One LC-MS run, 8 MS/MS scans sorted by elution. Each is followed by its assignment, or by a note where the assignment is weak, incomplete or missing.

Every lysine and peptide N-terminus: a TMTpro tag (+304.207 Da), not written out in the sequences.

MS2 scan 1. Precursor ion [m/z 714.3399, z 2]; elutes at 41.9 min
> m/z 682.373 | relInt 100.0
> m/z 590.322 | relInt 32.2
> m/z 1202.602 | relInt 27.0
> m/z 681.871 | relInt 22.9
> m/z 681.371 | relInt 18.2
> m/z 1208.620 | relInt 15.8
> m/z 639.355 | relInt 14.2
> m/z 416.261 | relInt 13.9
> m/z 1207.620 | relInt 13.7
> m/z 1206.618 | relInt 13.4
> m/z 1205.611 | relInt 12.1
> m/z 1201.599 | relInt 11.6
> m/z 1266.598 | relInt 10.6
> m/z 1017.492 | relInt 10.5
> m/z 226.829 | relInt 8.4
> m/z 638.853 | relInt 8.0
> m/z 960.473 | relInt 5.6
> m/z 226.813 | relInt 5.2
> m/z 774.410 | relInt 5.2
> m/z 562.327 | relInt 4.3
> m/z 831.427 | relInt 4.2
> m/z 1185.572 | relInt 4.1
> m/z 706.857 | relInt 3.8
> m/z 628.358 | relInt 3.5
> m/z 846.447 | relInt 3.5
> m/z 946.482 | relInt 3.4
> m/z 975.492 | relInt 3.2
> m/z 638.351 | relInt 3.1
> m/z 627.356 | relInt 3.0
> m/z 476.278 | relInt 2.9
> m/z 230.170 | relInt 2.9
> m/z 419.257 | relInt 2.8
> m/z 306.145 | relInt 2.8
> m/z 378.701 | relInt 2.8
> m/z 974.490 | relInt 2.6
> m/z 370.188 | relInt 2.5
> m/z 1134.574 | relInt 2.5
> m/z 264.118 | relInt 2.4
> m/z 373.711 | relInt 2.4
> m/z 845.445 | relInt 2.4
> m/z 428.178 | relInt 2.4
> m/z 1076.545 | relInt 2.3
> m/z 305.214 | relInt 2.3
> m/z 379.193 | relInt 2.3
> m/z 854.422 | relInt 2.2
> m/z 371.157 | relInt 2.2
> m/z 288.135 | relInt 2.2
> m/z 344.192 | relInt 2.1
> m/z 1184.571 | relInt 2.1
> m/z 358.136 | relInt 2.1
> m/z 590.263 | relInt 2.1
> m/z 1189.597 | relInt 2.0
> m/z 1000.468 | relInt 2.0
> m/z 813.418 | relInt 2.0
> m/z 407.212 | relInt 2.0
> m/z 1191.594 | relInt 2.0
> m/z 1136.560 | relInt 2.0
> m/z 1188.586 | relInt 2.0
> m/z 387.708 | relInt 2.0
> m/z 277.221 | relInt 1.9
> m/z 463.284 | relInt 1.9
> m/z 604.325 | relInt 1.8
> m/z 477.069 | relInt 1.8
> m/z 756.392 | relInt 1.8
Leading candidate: NGNPSGEGFTSG [confident, 99%]
Peak identities:
264.118 y3
305.214 tag ion
419.257 b1
476.278 b2
562.327 a3
590.322 b3
756.392 b5-H2O
774.410 b5
813.418 b6-H2O
831.427 b6
960.473 b7
1000.468 b8-NH3
1017.492 b8

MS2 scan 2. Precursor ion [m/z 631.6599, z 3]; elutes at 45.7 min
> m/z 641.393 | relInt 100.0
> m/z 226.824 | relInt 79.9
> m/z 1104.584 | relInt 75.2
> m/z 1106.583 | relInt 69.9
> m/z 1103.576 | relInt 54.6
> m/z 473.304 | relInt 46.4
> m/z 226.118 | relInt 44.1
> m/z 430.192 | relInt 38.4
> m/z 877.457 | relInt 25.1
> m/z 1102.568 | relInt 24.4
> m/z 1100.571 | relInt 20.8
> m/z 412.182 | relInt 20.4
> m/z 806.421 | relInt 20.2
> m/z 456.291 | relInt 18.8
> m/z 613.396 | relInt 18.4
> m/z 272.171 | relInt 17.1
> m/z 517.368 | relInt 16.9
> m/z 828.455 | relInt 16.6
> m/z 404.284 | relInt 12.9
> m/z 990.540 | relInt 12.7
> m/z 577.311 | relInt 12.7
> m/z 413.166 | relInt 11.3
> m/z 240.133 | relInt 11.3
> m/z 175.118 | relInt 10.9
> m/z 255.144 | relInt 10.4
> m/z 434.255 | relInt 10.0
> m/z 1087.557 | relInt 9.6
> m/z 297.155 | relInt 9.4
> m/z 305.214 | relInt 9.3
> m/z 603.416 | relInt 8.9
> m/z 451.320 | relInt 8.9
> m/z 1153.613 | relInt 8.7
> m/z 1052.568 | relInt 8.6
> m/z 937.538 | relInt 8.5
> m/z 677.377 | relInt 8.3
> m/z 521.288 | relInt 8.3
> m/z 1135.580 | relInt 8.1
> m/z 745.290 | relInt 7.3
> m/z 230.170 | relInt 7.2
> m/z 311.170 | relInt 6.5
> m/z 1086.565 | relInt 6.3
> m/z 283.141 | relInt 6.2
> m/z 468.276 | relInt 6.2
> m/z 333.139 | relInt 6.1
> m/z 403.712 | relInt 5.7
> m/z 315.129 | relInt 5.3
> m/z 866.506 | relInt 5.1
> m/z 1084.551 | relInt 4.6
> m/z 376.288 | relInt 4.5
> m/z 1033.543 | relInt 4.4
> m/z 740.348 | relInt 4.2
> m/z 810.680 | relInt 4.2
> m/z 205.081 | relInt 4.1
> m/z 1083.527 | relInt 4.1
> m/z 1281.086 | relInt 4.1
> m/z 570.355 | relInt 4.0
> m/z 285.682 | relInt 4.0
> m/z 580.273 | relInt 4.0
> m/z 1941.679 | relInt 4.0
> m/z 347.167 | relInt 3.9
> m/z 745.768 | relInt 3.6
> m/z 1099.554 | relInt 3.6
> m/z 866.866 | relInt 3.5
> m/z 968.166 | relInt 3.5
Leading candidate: PAPAPQADTPAAAPQGE [confident, 99%]
Peak identities:
205.081 y2
240.133 internal-APA
283.141 internal-PQG
297.155 internal-APQ
305.214 tag ion
311.170 internal-PAAA
315.129 y3-H2O
333.139 y3
412.182 y4-H2O
413.166 y4-NH3
430.192 y4
473.304 b2
570.355 b3
580.273 internal-PAPQAD
613.396 a4
641.393 b4
740.348 y8
866.506 b6
937.538 b7
1052.568 b8
1153.613 b9

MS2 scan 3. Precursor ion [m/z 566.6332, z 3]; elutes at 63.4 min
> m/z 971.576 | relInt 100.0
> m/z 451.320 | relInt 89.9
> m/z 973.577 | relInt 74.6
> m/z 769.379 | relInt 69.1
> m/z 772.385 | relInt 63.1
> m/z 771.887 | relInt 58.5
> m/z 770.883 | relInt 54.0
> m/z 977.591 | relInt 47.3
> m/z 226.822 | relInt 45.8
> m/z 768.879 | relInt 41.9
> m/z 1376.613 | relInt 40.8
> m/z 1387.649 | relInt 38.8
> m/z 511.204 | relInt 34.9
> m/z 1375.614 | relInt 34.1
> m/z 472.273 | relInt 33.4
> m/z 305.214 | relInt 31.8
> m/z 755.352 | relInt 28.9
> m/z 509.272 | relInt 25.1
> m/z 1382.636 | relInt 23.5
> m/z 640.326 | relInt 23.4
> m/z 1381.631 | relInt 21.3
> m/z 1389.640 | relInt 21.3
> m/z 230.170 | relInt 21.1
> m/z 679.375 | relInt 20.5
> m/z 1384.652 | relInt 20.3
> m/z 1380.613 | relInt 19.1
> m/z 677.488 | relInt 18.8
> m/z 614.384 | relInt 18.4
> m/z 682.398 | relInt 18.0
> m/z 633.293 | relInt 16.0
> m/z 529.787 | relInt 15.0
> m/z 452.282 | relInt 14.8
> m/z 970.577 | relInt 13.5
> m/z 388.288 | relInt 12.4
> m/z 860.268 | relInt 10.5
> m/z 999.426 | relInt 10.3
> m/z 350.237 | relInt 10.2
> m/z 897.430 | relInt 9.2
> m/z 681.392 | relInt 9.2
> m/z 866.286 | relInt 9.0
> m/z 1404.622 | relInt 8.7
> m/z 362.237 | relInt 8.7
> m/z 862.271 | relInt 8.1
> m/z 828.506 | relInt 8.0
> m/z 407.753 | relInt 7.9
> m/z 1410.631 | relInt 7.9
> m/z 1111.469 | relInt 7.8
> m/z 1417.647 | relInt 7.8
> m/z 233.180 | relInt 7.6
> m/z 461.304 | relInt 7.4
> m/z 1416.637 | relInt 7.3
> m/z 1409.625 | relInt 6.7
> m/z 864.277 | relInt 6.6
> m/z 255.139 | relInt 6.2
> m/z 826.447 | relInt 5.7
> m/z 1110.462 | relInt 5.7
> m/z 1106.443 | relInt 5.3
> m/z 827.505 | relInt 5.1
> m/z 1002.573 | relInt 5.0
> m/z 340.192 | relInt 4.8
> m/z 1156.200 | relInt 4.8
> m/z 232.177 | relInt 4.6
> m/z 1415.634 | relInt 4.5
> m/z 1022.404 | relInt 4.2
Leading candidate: GYDDEDILK plus a sodium ion in place of a proton (+21.982 Da), site not determined [probable, 90%]
Peak identities:
305.214 tag ion
362.237 b1
407.753 y4(2+)
451.320 y1
472.273 y5(2+)
529.787 y6(2+)
640.326 b3
677.488 y3
755.352 b4

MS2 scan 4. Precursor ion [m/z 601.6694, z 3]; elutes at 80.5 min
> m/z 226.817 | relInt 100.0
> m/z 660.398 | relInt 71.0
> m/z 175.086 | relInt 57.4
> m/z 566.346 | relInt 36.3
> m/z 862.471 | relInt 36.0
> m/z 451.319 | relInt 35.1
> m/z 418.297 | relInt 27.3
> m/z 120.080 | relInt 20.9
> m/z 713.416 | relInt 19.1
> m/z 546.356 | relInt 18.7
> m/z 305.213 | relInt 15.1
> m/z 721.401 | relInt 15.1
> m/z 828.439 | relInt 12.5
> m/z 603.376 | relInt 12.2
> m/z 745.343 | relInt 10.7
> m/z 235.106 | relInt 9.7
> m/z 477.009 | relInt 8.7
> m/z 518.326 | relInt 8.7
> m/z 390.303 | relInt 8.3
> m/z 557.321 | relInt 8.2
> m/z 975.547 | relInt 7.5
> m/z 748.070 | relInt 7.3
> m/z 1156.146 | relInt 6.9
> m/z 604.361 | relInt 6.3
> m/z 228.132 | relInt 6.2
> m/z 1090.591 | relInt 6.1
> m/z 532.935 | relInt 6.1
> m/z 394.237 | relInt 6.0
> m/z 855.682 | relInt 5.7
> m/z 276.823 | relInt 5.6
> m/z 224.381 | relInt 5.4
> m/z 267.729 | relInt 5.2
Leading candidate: IQGGW[+15.9949]LDFDK [probable, 90%]
Peak identities:
120.080 imm. F
305.213 tag ion
390.303 a1
418.297 b1
451.319 y1
546.356 b2
566.346 y2
603.376 b3
660.398 b4
713.416 y3
828.439 y4
862.471 b5
975.547 b6
1090.591 b7

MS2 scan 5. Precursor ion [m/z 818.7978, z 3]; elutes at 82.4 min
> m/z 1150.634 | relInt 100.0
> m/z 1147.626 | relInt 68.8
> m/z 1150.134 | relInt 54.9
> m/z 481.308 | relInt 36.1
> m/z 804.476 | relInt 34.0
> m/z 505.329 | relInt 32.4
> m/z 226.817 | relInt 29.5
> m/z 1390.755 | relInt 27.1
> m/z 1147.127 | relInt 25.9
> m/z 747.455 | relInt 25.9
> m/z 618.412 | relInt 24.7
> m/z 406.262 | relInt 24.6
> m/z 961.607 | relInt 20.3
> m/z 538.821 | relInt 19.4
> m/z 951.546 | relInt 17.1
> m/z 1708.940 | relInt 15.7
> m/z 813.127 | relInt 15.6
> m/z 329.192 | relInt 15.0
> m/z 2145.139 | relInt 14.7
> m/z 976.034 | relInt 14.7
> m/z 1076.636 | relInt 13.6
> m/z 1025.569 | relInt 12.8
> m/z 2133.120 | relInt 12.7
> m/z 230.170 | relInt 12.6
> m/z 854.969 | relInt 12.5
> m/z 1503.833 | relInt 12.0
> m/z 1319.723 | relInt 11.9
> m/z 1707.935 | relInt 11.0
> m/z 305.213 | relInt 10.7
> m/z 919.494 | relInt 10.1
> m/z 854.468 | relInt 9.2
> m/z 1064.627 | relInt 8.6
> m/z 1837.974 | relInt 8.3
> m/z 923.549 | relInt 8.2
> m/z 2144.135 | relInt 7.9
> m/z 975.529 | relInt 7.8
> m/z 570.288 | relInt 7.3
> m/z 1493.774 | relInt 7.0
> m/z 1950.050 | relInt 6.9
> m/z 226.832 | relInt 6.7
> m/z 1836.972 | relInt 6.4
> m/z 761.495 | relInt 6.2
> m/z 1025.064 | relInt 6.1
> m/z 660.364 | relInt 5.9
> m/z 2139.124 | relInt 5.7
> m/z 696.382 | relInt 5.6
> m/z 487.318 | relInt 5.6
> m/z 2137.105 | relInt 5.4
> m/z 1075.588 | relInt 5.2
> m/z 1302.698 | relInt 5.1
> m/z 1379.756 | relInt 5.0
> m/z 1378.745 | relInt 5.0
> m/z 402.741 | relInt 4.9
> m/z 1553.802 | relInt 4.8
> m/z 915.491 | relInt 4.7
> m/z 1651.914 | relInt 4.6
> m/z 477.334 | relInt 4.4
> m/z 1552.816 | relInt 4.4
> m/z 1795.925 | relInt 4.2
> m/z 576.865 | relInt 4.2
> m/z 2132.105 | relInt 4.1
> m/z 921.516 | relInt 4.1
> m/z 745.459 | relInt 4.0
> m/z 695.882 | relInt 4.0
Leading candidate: TVLEGFLAQDDSLKGPR [confident, 99%]
Peak identities:
305.213 tag ion
329.192 y3
406.262 b1
477.334 a2
481.308 y6(2+)
487.318 b2-H2O
505.329 b2
538.821 y7(2+)
618.412 b3
660.364 y9(2+)
695.882 y10(2+)
696.382 y10(2+)+i
747.455 b4
761.495 y4
804.476 b5
813.127 parent-NH3(3+)
854.468 y13(2+)
854.969 y13(2+)+i
923.549 a6
951.546 b6
961.607 y6
975.529 y15(2+)
976.034 y15(2+)+i
1025.064 y16(2+)
1025.569 y16(2+)+i
1064.627 b7
1076.636 y7
1302.698 y9-NH3
1319.723 y9
1378.745 b10
1379.756 b10+i
1390.755 y10
1493.774 b11
1503.833 y11
1707.935 y13
1708.940 y13+i
1836.972 y14
1837.974 y14+i
1950.050 y15

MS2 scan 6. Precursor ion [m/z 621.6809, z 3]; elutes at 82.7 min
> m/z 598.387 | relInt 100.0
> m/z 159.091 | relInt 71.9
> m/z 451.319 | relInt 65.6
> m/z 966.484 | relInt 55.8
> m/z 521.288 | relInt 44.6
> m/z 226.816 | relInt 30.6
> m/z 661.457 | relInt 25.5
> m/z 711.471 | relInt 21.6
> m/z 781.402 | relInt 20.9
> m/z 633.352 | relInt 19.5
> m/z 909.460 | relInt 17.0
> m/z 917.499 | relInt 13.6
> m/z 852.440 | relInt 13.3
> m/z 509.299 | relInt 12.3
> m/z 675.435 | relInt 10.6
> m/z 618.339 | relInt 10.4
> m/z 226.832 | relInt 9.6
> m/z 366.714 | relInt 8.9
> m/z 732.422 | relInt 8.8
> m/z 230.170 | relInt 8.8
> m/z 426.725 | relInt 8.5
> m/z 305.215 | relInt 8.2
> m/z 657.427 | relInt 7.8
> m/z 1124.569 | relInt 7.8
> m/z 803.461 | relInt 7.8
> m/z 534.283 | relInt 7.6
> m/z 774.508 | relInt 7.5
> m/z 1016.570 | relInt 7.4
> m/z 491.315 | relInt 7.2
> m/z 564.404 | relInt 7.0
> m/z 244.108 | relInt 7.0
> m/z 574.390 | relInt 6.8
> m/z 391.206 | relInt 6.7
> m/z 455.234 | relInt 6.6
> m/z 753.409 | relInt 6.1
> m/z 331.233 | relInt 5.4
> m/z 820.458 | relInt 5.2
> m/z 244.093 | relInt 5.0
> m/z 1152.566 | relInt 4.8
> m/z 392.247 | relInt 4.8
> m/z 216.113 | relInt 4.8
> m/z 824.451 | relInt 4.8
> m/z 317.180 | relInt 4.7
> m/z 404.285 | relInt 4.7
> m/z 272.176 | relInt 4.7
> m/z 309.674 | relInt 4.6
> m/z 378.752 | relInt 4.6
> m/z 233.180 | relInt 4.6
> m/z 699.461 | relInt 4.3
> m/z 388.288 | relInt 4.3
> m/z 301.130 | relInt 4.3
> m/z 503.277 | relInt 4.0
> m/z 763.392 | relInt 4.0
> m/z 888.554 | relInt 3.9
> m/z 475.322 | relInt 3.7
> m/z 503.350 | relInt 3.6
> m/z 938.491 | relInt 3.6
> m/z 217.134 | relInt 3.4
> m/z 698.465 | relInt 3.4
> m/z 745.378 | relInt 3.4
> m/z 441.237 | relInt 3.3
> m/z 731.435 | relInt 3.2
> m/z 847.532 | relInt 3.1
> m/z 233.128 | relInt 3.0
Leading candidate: SEPYAGGWIFK [confident, 99%]
Peak identities:
159.091 imm. W
216.113 internal-GW-CO
244.108 internal-GW
301.130 internal-GGW
305.215 tag ion
392.247 b1
451.319 y1
503.277 b2-H2O
521.288 b2
598.387 y2
618.339 b3
711.471 y3
753.409 a4
763.392 b4-H2O
781.402 b4
852.440 b5
909.460 b6
938.491 a7
966.484 b7
1124.569 a8
1152.566 b8

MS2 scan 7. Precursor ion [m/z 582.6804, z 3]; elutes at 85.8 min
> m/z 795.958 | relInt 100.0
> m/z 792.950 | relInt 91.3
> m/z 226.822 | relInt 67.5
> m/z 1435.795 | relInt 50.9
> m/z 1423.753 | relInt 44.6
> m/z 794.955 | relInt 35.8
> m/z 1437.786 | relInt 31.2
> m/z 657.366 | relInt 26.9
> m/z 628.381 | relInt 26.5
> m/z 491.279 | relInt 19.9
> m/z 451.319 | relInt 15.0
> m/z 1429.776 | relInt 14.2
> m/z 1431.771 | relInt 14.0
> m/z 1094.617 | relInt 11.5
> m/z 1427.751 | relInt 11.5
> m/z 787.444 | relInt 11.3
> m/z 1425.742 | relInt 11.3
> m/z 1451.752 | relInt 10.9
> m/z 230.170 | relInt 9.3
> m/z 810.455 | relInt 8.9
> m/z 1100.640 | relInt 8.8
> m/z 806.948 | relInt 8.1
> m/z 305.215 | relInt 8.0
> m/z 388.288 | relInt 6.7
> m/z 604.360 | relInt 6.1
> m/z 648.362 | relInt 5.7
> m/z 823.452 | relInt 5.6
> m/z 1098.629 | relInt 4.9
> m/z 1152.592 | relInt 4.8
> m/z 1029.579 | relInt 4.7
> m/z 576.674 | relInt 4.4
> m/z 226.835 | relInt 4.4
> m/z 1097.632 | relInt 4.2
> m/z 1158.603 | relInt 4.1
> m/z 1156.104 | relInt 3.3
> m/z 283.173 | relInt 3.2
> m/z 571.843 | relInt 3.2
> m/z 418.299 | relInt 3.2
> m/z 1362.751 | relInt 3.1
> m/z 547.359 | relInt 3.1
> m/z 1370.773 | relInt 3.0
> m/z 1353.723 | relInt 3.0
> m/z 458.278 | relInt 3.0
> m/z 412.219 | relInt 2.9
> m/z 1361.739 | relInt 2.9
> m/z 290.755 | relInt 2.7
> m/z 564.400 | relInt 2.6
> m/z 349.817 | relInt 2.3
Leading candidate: ADLINLISEK with a sodium ion in place of a proton (+21.982 Da); the site is not settled [possible, 40%]; else something else [possible, 60%]
Peak identities:
305.215 tag ion
451.319 y1
458.278 y5(2+)
491.279 b2
571.843 y7(2+)
576.674 parent-H2O(3+)
604.360 b3
628.381 y8(2+)
1029.579 y6
1370.773 y9

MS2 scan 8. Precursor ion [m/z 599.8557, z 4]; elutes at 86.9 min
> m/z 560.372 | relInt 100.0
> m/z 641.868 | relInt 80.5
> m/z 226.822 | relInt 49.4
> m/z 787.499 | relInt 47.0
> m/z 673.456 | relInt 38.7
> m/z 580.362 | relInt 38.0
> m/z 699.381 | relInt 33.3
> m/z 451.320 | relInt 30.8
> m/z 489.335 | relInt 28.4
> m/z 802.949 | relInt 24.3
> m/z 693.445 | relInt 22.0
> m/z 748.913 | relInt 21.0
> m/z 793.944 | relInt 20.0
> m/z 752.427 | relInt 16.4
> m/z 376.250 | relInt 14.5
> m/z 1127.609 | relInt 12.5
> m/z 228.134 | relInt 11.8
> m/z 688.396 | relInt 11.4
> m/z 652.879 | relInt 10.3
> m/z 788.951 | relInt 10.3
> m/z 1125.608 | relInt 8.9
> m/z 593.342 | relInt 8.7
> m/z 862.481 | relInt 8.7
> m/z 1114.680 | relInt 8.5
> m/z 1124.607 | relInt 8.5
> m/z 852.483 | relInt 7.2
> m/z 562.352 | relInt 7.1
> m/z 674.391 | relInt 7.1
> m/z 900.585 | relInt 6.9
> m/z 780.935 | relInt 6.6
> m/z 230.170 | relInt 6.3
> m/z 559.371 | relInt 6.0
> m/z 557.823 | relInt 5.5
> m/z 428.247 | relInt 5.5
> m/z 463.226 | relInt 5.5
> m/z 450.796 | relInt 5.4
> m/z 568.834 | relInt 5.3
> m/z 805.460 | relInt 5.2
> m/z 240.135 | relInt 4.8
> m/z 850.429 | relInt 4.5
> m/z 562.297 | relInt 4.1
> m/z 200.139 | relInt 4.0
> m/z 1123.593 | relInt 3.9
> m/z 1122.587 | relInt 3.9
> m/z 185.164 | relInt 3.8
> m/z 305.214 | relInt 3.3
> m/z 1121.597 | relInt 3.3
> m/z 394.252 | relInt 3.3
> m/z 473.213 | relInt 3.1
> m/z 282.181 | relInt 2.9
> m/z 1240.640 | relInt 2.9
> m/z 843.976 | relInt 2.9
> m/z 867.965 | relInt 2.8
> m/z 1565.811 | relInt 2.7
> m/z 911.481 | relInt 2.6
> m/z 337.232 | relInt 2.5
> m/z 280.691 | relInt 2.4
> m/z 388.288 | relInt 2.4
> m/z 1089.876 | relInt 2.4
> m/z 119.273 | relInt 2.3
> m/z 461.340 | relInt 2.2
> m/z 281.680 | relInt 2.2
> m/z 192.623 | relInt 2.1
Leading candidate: not identified

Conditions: For digestion, trypsin was used. Mass spectrometer used: Orbitrap Fusion Lumos.